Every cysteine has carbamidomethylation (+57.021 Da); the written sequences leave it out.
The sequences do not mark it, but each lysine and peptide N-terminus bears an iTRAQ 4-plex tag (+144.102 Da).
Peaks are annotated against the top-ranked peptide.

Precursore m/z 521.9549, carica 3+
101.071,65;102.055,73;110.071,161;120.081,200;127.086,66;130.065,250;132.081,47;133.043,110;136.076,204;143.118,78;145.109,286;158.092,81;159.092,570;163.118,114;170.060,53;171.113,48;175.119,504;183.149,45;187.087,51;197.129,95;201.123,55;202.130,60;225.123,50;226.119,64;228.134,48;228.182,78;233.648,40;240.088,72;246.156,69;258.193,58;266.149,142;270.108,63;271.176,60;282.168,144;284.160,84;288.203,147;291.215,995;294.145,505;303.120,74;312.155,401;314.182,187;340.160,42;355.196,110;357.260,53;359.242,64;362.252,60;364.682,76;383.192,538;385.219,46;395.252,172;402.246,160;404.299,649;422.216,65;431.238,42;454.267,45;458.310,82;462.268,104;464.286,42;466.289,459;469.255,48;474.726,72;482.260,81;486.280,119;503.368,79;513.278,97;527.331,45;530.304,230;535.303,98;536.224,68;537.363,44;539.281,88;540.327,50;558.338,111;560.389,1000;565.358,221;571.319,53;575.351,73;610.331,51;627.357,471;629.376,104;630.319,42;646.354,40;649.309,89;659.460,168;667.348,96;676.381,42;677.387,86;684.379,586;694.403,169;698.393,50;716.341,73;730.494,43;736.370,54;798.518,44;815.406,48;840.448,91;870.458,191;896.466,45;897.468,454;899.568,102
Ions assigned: 175.119 -> y1; 288.203 -> y2; 402.246 -> y3; 530.304 -> y4; 627.357 -> y5; 314.182 -> y5²⁺; 684.379 -> y6; 870.458 -> y7; 282.168 -> b1; 395.252 -> b2; 466.289 -> b3; 233.648 -> b3²⁺; 565.358 -> b4; 694.403 -> b5; 469.255 -> b7²⁺; 158.092 -> y1-NH3; 271.176 -> y2-NH3; 385.219 -> y3-NH3; 513.278 -> y4-NH3; 610.331 -> y5-NH3; 667.348 -> y6-NH3; 630.319 -> b10-NH3²⁺; 537.363 -> a4; 340.160 -> internal-PQN; 101.071 -> immonium Q; 102.055 -> immonium E; 110.071 -> immonium H; 159.092 -> immonium W; 145.109 -> whole tag
Match: HLAVEWGPQNIR
Match confidence: 99%
Could also be: nothing close
PTMs: only the fixed ones; Calculated monoisotopic mass: 1562.8439 Da; Explained intensity: 36%; Backbone bonds with an ion: 11 of 11; Source protein: Peroxisomal 2,4-dienoyl-CoA reductase [(3E)-enoyl-CoA-producing] (Decr2, Q9WV68); Location: 191-202; Order not fixed by the main ion series: none

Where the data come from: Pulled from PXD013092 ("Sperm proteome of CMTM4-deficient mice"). Sample: Mus musculus. Experimental condition: material: sperm; itraq mix: Cmtm4 knockout and wild type. The proteins were cleaved with trypsin. Spectra were acquired on Q Exactive.